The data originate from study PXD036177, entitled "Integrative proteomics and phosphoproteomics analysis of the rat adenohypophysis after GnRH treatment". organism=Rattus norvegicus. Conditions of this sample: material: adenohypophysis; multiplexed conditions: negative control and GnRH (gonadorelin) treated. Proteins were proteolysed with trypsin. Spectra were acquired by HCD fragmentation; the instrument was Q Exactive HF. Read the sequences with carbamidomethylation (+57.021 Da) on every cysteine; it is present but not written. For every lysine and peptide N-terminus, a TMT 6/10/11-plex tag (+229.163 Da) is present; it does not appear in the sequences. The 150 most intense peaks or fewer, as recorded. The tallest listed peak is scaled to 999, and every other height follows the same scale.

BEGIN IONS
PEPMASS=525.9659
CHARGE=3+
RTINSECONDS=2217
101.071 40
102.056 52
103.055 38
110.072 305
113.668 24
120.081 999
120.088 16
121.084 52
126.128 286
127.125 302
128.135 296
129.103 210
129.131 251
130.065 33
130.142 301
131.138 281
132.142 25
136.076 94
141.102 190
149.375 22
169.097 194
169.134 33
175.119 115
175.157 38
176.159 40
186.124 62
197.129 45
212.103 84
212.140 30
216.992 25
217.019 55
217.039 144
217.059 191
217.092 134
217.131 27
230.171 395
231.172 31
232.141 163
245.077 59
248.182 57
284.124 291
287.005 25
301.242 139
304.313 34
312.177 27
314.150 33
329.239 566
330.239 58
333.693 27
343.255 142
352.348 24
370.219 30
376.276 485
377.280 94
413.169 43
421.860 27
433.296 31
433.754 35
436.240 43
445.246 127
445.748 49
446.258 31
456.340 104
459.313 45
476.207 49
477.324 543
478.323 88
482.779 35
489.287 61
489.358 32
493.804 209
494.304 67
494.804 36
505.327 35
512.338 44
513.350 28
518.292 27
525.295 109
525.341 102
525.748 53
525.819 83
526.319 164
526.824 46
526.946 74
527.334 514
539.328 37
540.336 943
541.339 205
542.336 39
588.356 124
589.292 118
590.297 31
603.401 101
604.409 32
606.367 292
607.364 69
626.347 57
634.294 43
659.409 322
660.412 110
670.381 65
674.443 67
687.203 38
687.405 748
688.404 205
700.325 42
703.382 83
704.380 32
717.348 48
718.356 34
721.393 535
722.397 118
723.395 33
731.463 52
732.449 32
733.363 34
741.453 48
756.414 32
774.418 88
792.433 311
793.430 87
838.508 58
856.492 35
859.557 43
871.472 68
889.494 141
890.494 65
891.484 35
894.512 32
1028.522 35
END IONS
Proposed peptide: VPNFPADETK
Confidence in the match: 99%
Elemental formula: C66[13C]8H116N14[15N]2O21
Calculated mass: 1574.8710 Da
Matched intensity: 66%
Bond coverage: 8 of 9
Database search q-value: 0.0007
Precursor neutral mass: 1574.876 Da
Residues whose order the peaks leave open: P2-N3
Assignments:
Imm-E	102.056
Imm-F	120.081
Imm-F 13C	121.084
reporter ion	126.128
reporter ion	127.125
reporter ion	128.135
reporter ion	129.131
reporter ion	130.142
reporter ion	131.138
reporter ion 13C	132.142
internal PA-CO	141.102
internal PA	169.097
internal PN	212.103
intact tag	230.171
intact tag 13C	231.172
internal DE	245.077
internal PAD	284.124
a1+	301.242
b1+	329.239
b1+ 13C	330.239
y1+	376.276
y1+ 13C	377.280
internal PADE	413.169
y6-H2O++	436.240
y6++	445.246
y6++ 13C	445.748
y2-H2O+	459.313
y2+	477.324
y2+ 13C	478.323
a3+	512.338
b3+	540.336
b3+ 13C	541.339
y3-H2O+	588.356
y3+	606.367
a4+	659.409
a4+ 13C	660.412
b4-NH3+	670.381
b4+	687.405
b4+ 13C	688.404
y4-H2O+	703.382
y4-H2O+ 13C	704.380
y4+	721.393
y4+ 13C	722.397
y4+ 13C2	723.395
y5-H2O+	774.418
y5+	792.433
y5+ 13C	793.430
y6-H2O+	871.472